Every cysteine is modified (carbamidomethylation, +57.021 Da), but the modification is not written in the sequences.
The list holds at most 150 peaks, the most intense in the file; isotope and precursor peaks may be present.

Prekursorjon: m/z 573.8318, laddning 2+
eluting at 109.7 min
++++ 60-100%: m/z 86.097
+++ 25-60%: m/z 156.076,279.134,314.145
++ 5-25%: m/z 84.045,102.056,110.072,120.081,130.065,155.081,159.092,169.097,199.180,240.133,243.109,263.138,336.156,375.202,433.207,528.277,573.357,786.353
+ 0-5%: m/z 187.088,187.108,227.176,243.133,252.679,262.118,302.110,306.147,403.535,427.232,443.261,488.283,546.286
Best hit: LLFNLLPGPY, probability 99%
Molecular formula: C58H87N11O13
Matched intensity: 53%
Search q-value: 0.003
Precursor neutral mass: 1145.649 Da
Annotation: 86.097 -> L/I immonium | 120.081 -> F immonium | 155.081 -> int. PG | 199.180 -> a2 | 227.176 -> b2 | 262.118 -> int. FN | 279.134 -> y2 | 336.156 -> y3 | 375.202 -> int. LFN | 433.207 -> y4 | 488.283 -> b4 | 546.286 -> y5

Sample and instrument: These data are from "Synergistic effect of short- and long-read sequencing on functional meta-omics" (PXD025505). Experimental condition: organism: human gut metagenome; material: feces; clinical group: healthy; extract: protein fraction from sequential DNA/RNA/protein extraction, in-gel tryptic digest. Proteins were digested with trypsin. These spectra were measured on Q Exactive HF.